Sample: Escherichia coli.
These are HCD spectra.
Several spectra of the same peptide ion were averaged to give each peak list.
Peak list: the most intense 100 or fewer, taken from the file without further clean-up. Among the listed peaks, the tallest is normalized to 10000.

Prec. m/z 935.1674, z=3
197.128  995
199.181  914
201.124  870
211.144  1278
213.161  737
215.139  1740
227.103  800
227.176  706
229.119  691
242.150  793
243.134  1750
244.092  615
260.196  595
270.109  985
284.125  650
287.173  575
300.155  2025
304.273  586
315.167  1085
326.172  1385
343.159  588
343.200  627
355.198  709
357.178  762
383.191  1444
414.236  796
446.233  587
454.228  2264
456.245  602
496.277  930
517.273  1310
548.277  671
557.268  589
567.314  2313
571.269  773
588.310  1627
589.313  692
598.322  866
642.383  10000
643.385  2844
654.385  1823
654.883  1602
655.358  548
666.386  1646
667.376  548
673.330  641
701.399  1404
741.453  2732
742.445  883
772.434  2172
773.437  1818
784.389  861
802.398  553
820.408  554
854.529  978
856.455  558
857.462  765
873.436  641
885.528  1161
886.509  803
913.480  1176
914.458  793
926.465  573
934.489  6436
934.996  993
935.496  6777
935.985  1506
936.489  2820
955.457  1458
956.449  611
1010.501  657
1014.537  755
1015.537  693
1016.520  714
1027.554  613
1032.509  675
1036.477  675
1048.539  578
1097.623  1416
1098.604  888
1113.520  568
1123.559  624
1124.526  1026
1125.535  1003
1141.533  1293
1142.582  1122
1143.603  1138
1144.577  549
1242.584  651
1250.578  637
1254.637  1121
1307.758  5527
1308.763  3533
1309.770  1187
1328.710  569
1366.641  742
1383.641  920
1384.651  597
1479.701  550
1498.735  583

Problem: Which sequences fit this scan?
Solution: VINDK(+27.99)GENGWLEIPIDQLVPGDIIK (prob. 0.85); (+27.99)-VINDKGENGWLEIPIDQLVPGDIIK (prob. 0.15)

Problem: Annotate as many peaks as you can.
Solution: 213.161 b2, 260.196 y2, 270.109 int. PGD, 326.172 int. PID, 343.159 int. IND, 357.178 int. IDQ, 383.191 int. PGDI, 454.228 int. PIDQ, 456.245 int. DQLV, 496.277 int. PGDII, 567.314 int. PIDQL, 571.269 b10²⁺, 598.322 b5, 642.383 y6, 643.385 y6 M+1, 654.385 y12²⁺, 654.883 y12²⁺ M+1, 666.386 int. PIDQLV, 741.453 y7, 742.445 y7 M+1, 784.389 b7, 854.529 y8, 955.457 b9, 956.449 b9 M+1, 1097.623 y10, 1141.533 b10, 1254.637 b11, 1307.758 y12, 1308.763 y12 M+1, 1309.770 y12 M+2, 1366.641 b12-NH3, 1383.641 b12, 1384.651 b12 M+1, 1479.701 b13-NH3

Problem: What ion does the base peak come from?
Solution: At m/z 642.383: y6, corresponding to the last 6 residues (PGDIIK), charge 1+.

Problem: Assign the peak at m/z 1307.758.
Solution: m/z 1307.758: y12, the last 12 residues (PIDQLVPGDIIK), charge 1+.